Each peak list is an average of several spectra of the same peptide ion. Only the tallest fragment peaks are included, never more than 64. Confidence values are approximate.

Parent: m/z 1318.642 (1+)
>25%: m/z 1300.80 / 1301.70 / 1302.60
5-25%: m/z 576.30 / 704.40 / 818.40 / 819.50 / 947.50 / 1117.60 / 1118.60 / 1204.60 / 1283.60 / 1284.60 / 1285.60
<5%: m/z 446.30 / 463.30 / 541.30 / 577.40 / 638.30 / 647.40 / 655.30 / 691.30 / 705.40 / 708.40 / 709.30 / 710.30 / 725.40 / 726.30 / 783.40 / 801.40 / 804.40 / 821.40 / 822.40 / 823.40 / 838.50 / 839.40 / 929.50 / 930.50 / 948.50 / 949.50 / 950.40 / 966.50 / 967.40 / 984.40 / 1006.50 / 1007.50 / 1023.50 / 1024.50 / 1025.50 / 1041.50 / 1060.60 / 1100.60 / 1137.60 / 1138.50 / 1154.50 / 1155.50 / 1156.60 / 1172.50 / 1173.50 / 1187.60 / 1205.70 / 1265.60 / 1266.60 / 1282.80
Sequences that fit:
#1 NSGIENGALQGMK (prob. 99%)
Chemical formula: C53H91N17O20S | Bond coverage: 2 of 12 | Organism: Rattus norvegicus | Order not shown by the fragments: N1-S2, G3-E5, N6-K13
Annotation: y8 (818.40) | y11 (1117.60) | b10-H2O (966.50) | b12-H2O (1154.50) | precursor-NH3 (1301.70) | y8 13C (819.50) | y11 13C (1118.60)

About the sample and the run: Taxon: Rattus norvegicus. Ion dissociation was performed by CID. Low-resolution MS/MS; allow 0.5 m/z on fragment masses.